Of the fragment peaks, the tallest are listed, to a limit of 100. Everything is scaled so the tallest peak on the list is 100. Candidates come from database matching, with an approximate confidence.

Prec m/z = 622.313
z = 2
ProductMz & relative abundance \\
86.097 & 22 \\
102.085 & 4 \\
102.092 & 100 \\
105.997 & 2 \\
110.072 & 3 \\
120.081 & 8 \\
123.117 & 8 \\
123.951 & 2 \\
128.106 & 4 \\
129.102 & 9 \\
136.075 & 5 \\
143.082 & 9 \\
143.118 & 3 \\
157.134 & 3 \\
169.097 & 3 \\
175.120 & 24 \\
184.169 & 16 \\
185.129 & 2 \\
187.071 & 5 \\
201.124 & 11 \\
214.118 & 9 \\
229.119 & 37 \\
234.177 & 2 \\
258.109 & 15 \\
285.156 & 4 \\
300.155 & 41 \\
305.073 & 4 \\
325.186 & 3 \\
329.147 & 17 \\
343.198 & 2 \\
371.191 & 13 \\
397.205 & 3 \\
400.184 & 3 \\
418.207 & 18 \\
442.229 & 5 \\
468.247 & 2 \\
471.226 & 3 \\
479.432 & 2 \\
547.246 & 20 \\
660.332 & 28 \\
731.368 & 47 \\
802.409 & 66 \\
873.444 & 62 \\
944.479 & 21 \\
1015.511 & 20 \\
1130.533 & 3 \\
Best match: LDAAAAALEGADR
Probability: 0.90
PTMs: none; Elemental formula: C51H86N16O20; Theoretical neutral mass: 1242.6204 Da; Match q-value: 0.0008; Source protein: DUF1993 domain-containing protein (BJF96_g6970, A0A2J8BYC1); Protein positions: 95-107; Protein's organism: Verticillium dahliae; Order taken from the database: G10-D12
Peak identities: immonium L/I (86.097), internal-AA (143.082), internal-AL-CO (157.134), y1 (175.120), internal-AL (185.129), internal-DA (187.071), a2 (201.124), internal-AAA (214.118), b2 (229.119), internal-DAA (258.109), internal-AAAA (285.156), b3 (300.155), internal-DAAA (329.147), a4 (343.198), b4 (371.191), y4 (418.207), b5 (442.229), y5 (547.246), y6 (660.332), y7 (731.368), y8 (802.409), y9 (873.444), y10 (944.479), y11 (1015.511), y12 (1130.533)

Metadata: Sample species: Verticillium dahliae JR2. The sample: strain: JR2; material: mycelium; medium: potato dextrose medium; time: 72 h growth; extract: GFP-Trap affinity pull-down. The digesting enzyme was trypsin. Instrument used: Q Exactive HF. These are deconvoluted peaks, so an ion of higher charge, the precursor included, can appear at its 1+ m/z.